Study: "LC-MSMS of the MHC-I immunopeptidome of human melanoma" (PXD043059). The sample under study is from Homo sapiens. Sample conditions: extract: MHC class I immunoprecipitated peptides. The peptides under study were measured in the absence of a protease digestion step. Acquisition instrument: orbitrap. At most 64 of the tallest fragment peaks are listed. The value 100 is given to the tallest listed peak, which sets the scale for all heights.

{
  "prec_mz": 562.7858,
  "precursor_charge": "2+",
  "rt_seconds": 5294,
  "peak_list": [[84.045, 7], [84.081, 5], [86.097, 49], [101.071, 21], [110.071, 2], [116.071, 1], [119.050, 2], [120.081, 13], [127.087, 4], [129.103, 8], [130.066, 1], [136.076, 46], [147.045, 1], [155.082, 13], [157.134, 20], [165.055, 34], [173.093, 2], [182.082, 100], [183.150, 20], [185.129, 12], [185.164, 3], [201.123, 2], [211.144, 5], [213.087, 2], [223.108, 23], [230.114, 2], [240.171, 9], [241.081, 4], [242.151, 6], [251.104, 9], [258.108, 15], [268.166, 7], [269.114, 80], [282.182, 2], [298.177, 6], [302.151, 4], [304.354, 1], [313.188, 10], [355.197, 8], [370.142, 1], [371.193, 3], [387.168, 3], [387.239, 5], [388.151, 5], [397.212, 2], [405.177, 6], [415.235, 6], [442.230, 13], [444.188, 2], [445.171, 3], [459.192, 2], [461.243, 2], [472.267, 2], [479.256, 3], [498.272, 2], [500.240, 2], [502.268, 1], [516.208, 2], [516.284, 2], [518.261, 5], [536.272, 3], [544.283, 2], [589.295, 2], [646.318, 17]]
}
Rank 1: ALQEFGPISY
ID confidence: 0.99
Other candidates: n/a
Formula: C53H77N11O16 | Calculated monoisotopic mass: 1123.5550 Da | Precursor mass error: +1.8 ppm
Ion assignments: 182.082 y1; 269.114 y2; 86.097 immonium L/I; 136.076 immonium Y; 101.071 immonium Q; 183.150 internal PI-CO; 157.134 a2; 646.318 b6; 258.108 internal QE; 155.082 internal GP; 442.230 b4; 120.081 immonium F; 185.129 b2; 313.188 b3; 251.104 y2-H2O; 355.197 internal GPIS; 268.166 internal GPI; 84.045 immonium E-H2O; 298.177 internal PIS; 405.177 internal QEF; 242.151 internal LQ; 415.235 internal FGPI; 211.144 internal PI; 518.261 y5-H2O; 302.151 internal FGP; 127.087 internal GP-CO; 536.272 y5; 387.168 internal QEF-H2O; 479.256 y4; 371.193 internal LQE; 461.243 y4-H2O; 589.295 b5; 230.114 internal QE-CO; 201.123 internal IS